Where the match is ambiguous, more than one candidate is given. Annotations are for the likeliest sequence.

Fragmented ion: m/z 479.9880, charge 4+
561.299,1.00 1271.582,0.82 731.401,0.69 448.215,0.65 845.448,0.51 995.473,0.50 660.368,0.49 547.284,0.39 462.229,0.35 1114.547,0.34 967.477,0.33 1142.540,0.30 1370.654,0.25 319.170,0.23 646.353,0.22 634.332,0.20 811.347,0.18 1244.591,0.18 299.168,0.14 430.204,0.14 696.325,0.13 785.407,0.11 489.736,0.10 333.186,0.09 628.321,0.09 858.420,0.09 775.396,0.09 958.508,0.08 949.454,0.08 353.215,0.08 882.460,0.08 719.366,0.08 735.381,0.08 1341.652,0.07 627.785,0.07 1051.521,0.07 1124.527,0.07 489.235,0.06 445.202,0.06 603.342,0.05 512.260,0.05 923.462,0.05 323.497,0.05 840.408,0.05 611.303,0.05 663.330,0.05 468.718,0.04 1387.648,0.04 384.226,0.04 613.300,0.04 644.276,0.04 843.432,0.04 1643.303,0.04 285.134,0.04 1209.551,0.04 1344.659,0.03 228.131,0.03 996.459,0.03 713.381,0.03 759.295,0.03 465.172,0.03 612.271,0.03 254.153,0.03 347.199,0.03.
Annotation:
319.170	y3 +SGR
448.215	y4 +E
547.284	y5 +V
646.353	y6 +V
775.396	y7 +E
628.321	b5
858.420	b7 +ET
995.473	b8 +H
1142.540	b9 +F
1271.582	b10 +E
1370.654	b11 +V
430.204	y4-H2O
611.303	b5-NH3
840.408	b7-H2O
489.235	b8-H2O++
1124.527	b9-H2O
627.785	b10-NH3++
967.477	a8
1114.547	a9
Candidate peptides:
  RPMKDETHFEVVESGR | high, 99%
Modifications: none
Chemical formula: C81H129N25O27S
Calculated monoisotopic mass: 1915.9210 Da
Precursor mass error: +1.0 ppm
Matched intensity: 45%

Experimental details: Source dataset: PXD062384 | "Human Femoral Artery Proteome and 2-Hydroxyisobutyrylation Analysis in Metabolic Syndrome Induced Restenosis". The sample was prepared from Homo sapiens. Digestion: trypsin. Instrument: timsTOF Pro. Where isotope peaks gave a fragment's charge, it was converted to its singly charged m/z.